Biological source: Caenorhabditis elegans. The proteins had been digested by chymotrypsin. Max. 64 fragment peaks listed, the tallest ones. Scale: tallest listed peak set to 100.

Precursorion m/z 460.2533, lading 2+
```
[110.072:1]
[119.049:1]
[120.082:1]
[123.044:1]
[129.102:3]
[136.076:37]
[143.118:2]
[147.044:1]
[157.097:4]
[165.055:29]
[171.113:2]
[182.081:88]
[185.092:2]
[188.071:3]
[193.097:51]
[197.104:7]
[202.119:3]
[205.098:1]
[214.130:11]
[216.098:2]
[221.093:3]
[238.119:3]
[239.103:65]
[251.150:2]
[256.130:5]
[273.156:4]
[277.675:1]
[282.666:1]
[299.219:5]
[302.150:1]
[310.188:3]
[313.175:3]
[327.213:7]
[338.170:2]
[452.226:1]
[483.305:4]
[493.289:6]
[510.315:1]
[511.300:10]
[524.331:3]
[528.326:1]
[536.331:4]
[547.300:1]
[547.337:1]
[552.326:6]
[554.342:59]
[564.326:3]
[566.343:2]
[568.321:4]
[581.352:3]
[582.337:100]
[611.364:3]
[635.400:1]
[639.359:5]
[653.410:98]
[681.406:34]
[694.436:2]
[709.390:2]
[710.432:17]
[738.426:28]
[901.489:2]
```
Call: GRIPSAVGY
Posterior probability: 0.99
Modified residues: none | Elemental formula: C41H66N12O12 | Calculated mass: 918.4923 Da | Precursor mass error: -0.3 ppm | Explained intensity: 80% | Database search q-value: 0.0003 | Residues whose order the peaks leave open: G1-R2, P4-S5
Peak labels: 182.08 y1, 239.10 y2, 338.17 y3, 214.13 b2, 327.21 b3, 511.30 b5, 582.34 b6, 681.41 b7, 738.43 b8, 221.09 y2-H2O, 197.10 b2-NH3, 310.19 b3-NH3, 493.29 b5-H2O, 564.33 b6-H2O, 282.67 b6-H2O^2, 299.22 a3, 483.31 a5, 554.34 a6, 653.41 a7, 710.43 a8, 129.10 internal VG-CO, 143.12 internal AV-CO, 157.10 internal VG, 171.11 internal AV, 185.09 internal PS, 238.12 internal PSA-H2O, 256.13 internal PSA, 136.08 Y immonium